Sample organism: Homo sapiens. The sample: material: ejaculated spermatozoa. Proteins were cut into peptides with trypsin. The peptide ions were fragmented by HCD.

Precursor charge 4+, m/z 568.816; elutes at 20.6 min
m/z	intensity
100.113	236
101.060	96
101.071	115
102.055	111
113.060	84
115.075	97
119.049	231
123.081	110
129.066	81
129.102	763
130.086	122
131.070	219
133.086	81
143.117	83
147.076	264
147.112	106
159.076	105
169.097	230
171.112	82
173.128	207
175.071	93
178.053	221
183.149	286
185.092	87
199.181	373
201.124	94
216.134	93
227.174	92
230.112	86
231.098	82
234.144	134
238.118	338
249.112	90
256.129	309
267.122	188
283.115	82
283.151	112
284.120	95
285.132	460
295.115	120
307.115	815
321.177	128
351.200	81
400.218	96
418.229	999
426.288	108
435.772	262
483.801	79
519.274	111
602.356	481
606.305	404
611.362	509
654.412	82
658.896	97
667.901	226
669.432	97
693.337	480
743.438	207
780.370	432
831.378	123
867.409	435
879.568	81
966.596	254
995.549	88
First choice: LLKKDAPISPASIASSSSTPSSK
Confidence: 0.99
Runners-up: none in contention
Modifications: none
Monoisotopic mass: 2271.2322 Da
Intensity explained: 61%
From protein: Transducin-like enhancer protein 4 (TLE4, Q04727)
Observed mass: 2271.235 Da
Stretches of unproven order: K3-A6, P7-I8, P10-S12
Annotated peaks: 147.112 y1, 234.144 y2, 321.177 y3, 418.229 y4, 519.274 y5, 606.305 y6, 693.337 y7, 780.370 y8, 867.409 y9, 227.174 b2, 669.432 b6, 879.568 b8, 966.596 b9, 483.801 b9^2, 611.362 b12^2, 667.901 b13^2, 129.102 y1-H2O, 130.086 y1-NH3, 216.134 y2-H2O, 400.218 y4-H2O, 602.356 b12-H2O^2, 658.896 b13-H2O^2, 199.181 a2, 147.076 int SS-CO, 159.076 int AS, 169.097 int AP, 173.128 int IS-CO, 175.071 int SS, 185.092 int SP, 201.124 int IS, 238.118 int SPA-H2O, 256.129 int SPA